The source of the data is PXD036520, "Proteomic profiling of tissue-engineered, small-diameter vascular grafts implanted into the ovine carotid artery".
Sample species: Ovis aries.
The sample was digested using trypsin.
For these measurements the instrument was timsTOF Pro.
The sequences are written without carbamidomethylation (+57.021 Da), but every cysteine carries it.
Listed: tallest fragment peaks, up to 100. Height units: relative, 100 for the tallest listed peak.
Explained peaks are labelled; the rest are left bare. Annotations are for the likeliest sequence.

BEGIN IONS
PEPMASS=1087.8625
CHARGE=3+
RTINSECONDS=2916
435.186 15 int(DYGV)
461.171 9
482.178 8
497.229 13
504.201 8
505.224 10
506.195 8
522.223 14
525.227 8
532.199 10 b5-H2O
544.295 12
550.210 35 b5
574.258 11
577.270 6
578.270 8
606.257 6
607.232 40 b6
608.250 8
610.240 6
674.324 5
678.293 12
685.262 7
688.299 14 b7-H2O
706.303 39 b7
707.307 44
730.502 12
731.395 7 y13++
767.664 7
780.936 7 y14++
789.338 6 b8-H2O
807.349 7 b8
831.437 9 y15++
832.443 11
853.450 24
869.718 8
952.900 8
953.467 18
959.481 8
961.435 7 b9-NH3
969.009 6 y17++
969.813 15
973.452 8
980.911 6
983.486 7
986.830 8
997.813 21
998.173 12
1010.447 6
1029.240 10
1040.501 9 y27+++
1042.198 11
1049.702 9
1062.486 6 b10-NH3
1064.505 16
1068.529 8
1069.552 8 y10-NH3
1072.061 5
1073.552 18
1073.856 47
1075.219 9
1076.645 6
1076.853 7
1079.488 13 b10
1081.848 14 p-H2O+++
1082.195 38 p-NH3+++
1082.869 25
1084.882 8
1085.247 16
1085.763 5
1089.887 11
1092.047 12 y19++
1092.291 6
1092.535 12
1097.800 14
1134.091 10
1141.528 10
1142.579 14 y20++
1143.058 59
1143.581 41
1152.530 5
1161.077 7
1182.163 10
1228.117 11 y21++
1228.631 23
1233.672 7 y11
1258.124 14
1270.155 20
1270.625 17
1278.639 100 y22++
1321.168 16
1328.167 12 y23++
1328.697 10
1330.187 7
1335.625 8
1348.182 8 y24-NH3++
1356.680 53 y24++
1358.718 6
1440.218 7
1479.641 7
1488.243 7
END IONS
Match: AAEDYGVTK[Carbamyl]TDMFQTVDLFEGKDLAAVQR, probability 40%
Observed mass: 3260.566 Da